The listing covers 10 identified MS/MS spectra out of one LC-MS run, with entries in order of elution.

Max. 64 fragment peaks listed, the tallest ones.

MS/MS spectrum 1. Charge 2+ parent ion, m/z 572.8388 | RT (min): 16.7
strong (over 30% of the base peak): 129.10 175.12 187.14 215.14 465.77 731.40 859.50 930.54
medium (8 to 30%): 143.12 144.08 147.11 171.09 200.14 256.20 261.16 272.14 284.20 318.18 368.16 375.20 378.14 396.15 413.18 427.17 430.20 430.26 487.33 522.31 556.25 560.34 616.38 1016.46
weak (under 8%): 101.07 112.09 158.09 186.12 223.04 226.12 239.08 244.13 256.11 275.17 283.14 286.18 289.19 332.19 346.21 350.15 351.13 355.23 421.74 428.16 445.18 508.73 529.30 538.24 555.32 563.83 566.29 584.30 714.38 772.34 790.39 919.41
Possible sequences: {"TLAKDEALKR": "almost certain, 99%"}
Fragment ions: Imm-R-17 at 112.09 | y1-17 at 158.09 | y1 at 175.12 | a2 at 187.14 | internal-AK at 200.14 | b2 at 215.14 | internal-KD at 244.13 | b3 at 286.18 | y8^2 at 465.77 | y4 at 487.33 | y9^2 at 522.31 | b5 at 529.30 | precursor-18^2 at 563.83 | y5 at 616.38 | y6-17 at 714.38 | y6 at 731.40 | y7 at 859.50 | y8 at 930.54

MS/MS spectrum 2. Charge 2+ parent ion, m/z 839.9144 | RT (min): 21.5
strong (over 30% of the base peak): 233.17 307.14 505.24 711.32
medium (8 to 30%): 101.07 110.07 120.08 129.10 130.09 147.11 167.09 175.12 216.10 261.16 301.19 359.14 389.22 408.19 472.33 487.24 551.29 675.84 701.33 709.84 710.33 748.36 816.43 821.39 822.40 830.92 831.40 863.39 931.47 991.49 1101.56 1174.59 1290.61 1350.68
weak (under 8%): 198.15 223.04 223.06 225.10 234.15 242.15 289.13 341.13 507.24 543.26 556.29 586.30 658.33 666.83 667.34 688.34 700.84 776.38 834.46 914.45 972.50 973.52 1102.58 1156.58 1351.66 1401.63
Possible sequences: {"FIQGNQKN[+0.9840]GSVPTC[+57.0215]K": "almost certain, 99%"}
Fragment ions: Imm-Q at 101.07 | Imm-F at 120.08 | y1-18 at 129.10 | y1-17 at 130.09 | y1 at 147.11 | a2 at 233.17 | internal-IQ at 242.15 | b2 at 261.16 | y2-18 at 289.13 | y2 at 307.14 | b3 at 389.22 | y3 at 408.19 | y4-18 at 487.24 | y4 at 505.24 | b5-17 at 543.26 | y5-18 at 586.30 | b6 at 688.34 | y13-18^2 at 700.84 | y13-17^2 at 701.33 | y13^2 at 709.84 | y7 at 748.36 | b7 at 816.43 | precursor-18^2 at 830.92 | precursor-17^2 at 831.40 | y8 at 863.39 | b8-17 at 914.45 | b8 at 931.47 | y9 at 991.49 | b11-18 at 1156.58 | b11 at 1174.59 | y12 at 1290.61 | y13-17 at 1401.63

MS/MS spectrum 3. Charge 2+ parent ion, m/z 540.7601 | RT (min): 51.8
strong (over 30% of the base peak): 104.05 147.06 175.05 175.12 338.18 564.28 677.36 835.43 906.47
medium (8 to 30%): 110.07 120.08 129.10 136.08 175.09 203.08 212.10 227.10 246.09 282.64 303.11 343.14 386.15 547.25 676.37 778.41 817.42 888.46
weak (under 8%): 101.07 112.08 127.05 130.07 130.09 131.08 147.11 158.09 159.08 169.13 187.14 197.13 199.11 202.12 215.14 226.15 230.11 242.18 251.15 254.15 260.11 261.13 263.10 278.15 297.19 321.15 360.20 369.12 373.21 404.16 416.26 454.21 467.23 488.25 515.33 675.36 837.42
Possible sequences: {"[+43.0058]-MAGTLPEYR": "almost certain, 99%"}
Fragment ions: Imm-M at 104.05 | internal-GT-28 at 131.08 | Imm-Y at 136.08 | a1 at 147.06 | y1-17 at 158.09 | internal-GT at 159.08 | b1 at 175.05 | y1 at 175.12 | internal-TL-28 at 187.14 | internal-TL-18 at 197.13 | internal-PE-28 at 199.11 | internal-AGT-18 at 212.10 | internal-TL at 215.14 | internal-PE at 227.10 | internal-AGT at 230.11 | b2 at 246.09 | y4^2 at 282.64 | b3 at 303.11 | y2-17 at 321.15 | y2 at 338.18 | b4-18 at 386.15 | b4 at 404.16 | y3 at 467.23 | y4-17 at 547.25 | y4 at 564.28 | y5 at 677.36 | y6 at 778.41 | y7-18 at 817.42 | y7 at 835.43 | y8-18 at 888.46 | y8 at 906.47

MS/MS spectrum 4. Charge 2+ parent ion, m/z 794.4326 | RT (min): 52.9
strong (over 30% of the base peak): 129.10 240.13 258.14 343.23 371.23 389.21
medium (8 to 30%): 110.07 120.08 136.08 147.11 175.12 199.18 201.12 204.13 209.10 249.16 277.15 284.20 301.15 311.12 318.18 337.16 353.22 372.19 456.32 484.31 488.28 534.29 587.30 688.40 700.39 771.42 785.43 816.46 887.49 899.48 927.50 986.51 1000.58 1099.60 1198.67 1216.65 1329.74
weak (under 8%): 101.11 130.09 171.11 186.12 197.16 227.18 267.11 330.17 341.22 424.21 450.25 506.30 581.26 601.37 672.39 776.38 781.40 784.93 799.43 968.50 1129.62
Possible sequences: {"KELSEIAQSIVANGK picked at isotope +1": "highly likely, 90%"}
Fragment ions: a1 at 101.11 | y1-18 at 129.10 | y1-17 at 130.09 | y1 at 147.11 | internal-VA at 171.11 | y2-18 at 186.12 | internal-LS at 201.12 | y2 at 204.13 | b2-18 at 240.13 | b2 at 258.14 | internal-IVA at 284.20 | y3-17 at 301.15 | y3 at 318.18 | internal-ELS at 330.17 | a3 at 343.23 | b3-18 at 353.22 | b3 at 371.23 | y4-17 at 372.19 | y4 at 389.21 | b8^2 at 450.25 | y5 at 488.28 | b5 at 587.30 | y6 at 601.37 | a6 at 672.39 | y7 at 688.40 | b6 at 700.39 | b7 at 771.42 | precursor-18^2 at 784.93 | precursor-17^2 at 785.43 | y8-17 at 799.43 | y8 at 816.46 | y9 at 887.49 | b8 at 899.48 | b9-18 at 968.50 | b9 at 986.51 | y10 at 1000.58 | b10 at 1099.60 | y11 at 1129.62 | b11 at 1198.67 | y12 at 1216.65 | y13 at 1329.74

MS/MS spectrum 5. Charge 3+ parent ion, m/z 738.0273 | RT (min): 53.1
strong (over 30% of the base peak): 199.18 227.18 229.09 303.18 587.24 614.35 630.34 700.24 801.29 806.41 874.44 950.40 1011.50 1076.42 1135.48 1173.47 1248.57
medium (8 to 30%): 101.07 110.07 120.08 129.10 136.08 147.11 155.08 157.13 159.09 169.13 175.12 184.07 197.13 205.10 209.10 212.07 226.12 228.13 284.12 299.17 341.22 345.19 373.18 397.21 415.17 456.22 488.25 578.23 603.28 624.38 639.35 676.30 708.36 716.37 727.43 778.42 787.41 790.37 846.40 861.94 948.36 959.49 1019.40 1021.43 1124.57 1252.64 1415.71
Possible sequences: {"NNWGQPVYQLHSAIGQDQR picked at isotope +1": "highly likely, 90%"}
Fragment ions: Imm-Q at 101.07 | Imm-H at 110.07 | Imm-Y at 136.08 | Imm-W at 159.09 | y1 at 175.12 | b2-17 at 212.07 | b2 at 229.09 | internal-IGQ at 299.17 | y2 at 303.18 | b3 at 415.17 | internal-QPVY at 488.25 | y5 at 603.28 | y12^2 at 708.36 | y6 at 716.37 | y7 at 787.41 | y14^2 at 806.41 | y15-17^2 at 861.94 | y8 at 874.44 | y9 at 1011.50 | y10 at 1124.57 | y11 at 1252.64 | y12 at 1415.71

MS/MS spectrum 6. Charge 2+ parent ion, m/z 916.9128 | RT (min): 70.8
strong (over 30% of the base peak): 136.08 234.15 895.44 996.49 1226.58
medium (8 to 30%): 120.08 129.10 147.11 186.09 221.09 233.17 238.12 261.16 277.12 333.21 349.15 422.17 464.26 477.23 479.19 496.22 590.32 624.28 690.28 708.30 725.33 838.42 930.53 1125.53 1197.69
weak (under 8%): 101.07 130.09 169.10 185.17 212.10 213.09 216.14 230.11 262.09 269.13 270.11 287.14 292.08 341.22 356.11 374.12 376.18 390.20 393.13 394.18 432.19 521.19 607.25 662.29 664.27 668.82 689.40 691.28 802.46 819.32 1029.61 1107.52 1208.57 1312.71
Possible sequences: {"[+42.0106]-ESYGQTETGLTC[+57.0215]MVSK": "highly likely, 90%"}
Fragment ions: Imm-Q at 101.07 | y1-18 at 129.10 | y1-17 at 130.09 | Imm-Y at 136.08 | y1 at 147.11 | internal-GQ at 186.09 | internal-QT-18 at 212.10 | y2-18 at 216.14 | internal-YG at 221.09 | internal-QT at 230.11 | y2 at 234.15 | internal-TC[+57.0215] at 262.09 | internal-GQT-18 at 269.13 | internal-GQT at 287.14 | internal-C[+57.0215]M at 292.08 | y3 at 333.21 | internal-YGQ at 349.15 | internal-TC[+57.0215]M at 393.13 | internal-GLTC[+57.0215] at 432.19 | y4 at 464.26 | y5 at 624.28 | y12-18^2 at 668.82 | b6-18 at 690.28 | y6 at 725.33 | b7-18 at 819.32 | y7 at 838.42 | y8 at 895.44 | y9 at 996.49 | y10-18 at 1107.52 | y10 at 1125.53 | y11-18 at 1208.57 | y11 at 1226.58

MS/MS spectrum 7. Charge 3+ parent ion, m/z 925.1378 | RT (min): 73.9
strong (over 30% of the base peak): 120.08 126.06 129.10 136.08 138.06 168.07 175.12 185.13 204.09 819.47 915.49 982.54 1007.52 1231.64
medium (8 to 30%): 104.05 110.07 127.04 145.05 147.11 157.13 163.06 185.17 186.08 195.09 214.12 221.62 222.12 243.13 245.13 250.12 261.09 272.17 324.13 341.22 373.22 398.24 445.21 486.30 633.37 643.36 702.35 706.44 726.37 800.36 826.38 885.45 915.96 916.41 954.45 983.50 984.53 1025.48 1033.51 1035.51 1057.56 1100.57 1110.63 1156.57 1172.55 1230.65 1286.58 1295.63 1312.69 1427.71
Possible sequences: {"LAMEQSVPFKDVDSDKYSVFPTLR picked at isotope +1": "highly likely, 90%"}
Fragment ions: Imm-M at 104.05 | Imm-F at 120.08 | Imm-Y at 136.08 | a2 at 157.13 | y1 at 175.12 | b2 at 185.13 | internal-PFK at 373.22 | b4 at 445.21 | y4 at 486.30 | y5 at 633.37 | internal-PFKDVD at 702.35 | y7 at 819.47 | y8 at 982.54 | y17^2 at 1007.52 | y19^2 at 1100.57 | y9 at 1110.63 | y11 at 1312.69 | y12 at 1427.71

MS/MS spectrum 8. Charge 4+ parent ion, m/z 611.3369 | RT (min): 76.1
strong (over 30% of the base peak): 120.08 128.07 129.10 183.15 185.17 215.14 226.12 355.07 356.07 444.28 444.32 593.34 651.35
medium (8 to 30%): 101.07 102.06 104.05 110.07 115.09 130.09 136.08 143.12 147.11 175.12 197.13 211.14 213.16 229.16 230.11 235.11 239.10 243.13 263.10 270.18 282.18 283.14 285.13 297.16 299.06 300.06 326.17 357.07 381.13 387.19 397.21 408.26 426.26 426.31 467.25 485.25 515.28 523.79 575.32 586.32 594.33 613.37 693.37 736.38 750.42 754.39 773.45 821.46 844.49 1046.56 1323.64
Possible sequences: {"HFVTISSPLATQIPQAVGAAYAAK picked at isotope +1": "highly likely, 90%"}
Fragment ions: Imm-Q at 101.07 | Imm-H at 110.07 | Imm-F at 120.08 | y1-18 at 129.10 | y1-17 at 130.09 | Imm-Y at 136.08 | y1 at 147.11 | internal-PLA at 282.18 | b2 at 285.13 | internal-PQA at 297.16 | y7^2 at 326.17 | b4 at 485.25 | y11^2 at 523.79 | y6 at 594.33 | y7 at 651.35 | y8 at 750.42 | b7-18 at 754.39 | y9 at 821.46 | y11 at 1046.56

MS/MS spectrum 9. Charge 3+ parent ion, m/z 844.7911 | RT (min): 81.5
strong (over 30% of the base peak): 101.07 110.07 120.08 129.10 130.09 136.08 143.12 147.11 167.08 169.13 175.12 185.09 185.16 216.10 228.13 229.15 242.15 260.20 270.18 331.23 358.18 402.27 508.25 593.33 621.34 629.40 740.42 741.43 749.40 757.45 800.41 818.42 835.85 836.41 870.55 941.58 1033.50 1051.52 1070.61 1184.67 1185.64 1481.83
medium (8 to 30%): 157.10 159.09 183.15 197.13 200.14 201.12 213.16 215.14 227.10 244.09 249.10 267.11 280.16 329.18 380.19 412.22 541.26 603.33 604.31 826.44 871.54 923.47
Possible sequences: {"Q[+0.9840]HLQIQSSQPSLNEAIQNLAAIK": "highly likely, 90%"}
Fragment ions: Imm-Q at 101.07 | Imm-H at 110.07 | y1-18 at 129.10 | y1-17 at 130.09 | y1 at 147.11 | internal-PS-28 at 157.10 | internal-PS-18 at 167.08 | internal-PS at 185.09 | internal-LN-28 at 200.14 | internal-SL at 201.12 | internal-QS at 216.10 | internal-LN at 228.13 | internal-LQ at 242.15 | internal-NE at 244.09 | b2-18 at 249.10 | y2 at 260.20 | b2 at 267.11 | internal-IQS at 329.18 | y3 at 331.23 | b3 at 380.19 | y4 at 402.27 | internal-PSLN at 412.22 | b4 at 508.25 | internal-PSLNE at 541.26 | b5-18 at 603.33 | b5-17 at 604.31 | b5 at 621.34 | y6 at 629.40 | y7-17 at 740.42 | y14^2 at 741.43 | b6 at 749.40 | y7 at 757.45 | b7-18 at 818.42 | b7 at 836.41 | y8 at 870.55 | b8 at 923.47 | y9 at 941.58 | b9-18 at 1033.50 | b9 at 1051.52 | y10 at 1070.61 | y11 at 1184.67 | y14 at 1481.83

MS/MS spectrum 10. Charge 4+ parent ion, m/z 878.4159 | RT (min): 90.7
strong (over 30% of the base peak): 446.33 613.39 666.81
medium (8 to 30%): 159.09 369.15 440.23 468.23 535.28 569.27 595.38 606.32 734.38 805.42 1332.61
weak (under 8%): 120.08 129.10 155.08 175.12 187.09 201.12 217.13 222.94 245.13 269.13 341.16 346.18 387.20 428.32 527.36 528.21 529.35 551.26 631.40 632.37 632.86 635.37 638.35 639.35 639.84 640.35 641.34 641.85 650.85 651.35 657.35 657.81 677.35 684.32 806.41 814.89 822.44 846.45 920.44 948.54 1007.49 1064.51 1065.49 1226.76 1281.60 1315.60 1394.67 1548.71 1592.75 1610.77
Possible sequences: {"[-17.0265]-QAWVTPFTSGDKIGC[+57.0215]FALSEPGNGSDAGAASTTAR": "highly likely, 90%"}
Fragment ions: Imm-F at 120.08 | a2 at 155.08 | Imm-W at 159.09 | y1 at 175.12 | internal-VT at 201.12 | internal-PF-28 at 217.13 | internal-PF at 245.13 | internal-PGN at 269.13 | a3 at 341.16 | internal-TPF at 346.18 | b3 at 369.15 | internal-WVT at 387.20 | a4 at 440.23 | b4 at 468.23 | internal-PGNGSD at 528.21 | y5 at 535.28 | b5-18 at 551.26 | b5 at 569.27 | y6 at 606.32 | y15-18^2 at 657.81 | y15^2 at 666.81 | y7 at 677.35 | y8 at 734.38 | y9 at 805.42 | y10 at 920.44 | y11 at 1007.49 | y12 at 1064.51 | y15-17 at 1315.60 | y15 at 1332.61 | y17 at 1548.71

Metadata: The sample is from Homo sapiens. Recorded for this sample: material: liver tissue; method: LC-MS/MS, Q Exactive HF. The peptides result from digestion with trypsin. Fragmentation | HCD.